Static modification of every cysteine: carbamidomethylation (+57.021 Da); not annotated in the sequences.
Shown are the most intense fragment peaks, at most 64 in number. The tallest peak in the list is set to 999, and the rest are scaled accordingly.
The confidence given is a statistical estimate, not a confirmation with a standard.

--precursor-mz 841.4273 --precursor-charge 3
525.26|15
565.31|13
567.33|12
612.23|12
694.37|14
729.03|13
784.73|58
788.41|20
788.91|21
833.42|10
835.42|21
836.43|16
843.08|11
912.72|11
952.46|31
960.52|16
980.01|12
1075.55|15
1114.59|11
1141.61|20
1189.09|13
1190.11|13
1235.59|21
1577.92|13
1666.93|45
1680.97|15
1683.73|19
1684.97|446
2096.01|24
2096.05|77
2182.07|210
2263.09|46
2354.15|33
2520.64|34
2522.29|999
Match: GIAVSHEEEPWLVDENRTEALK
Conf.: good
Could also be: none close
Mods: none; Theoretical neutral mass: 2521.2449 Da; Precursor mass error: +6.0 ppm; Share of listed intensity explained: 61%; Bonds covered: 10 of 21; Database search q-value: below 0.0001; Residues whose order the peaks leave open: G1-I2, A3-V4, S5-H6, L12-V13, E15-A20, L21-K22
Fragment ions:
mz,ion
960.52,y8
1075.55,y9
2182.07,y18
784.73,y20+++
565.31,b6
694.37,b7
952.46,b9
525.26,b10++
1235.59,b11
2263.09,b20
2522.29,prec

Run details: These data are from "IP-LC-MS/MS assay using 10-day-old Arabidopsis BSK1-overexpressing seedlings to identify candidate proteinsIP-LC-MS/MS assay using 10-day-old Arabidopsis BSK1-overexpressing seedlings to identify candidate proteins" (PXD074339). The biological material was derived from Arabidopsis thaliana. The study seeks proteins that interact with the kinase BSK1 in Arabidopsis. Sample conditions: material: seedlings; time: 10 days; extract: anti-GFP immunoprecipitation. Proteolytic enzyme: trypsin. The instrument was timsTOF Pro, and the fragmentation method was CID.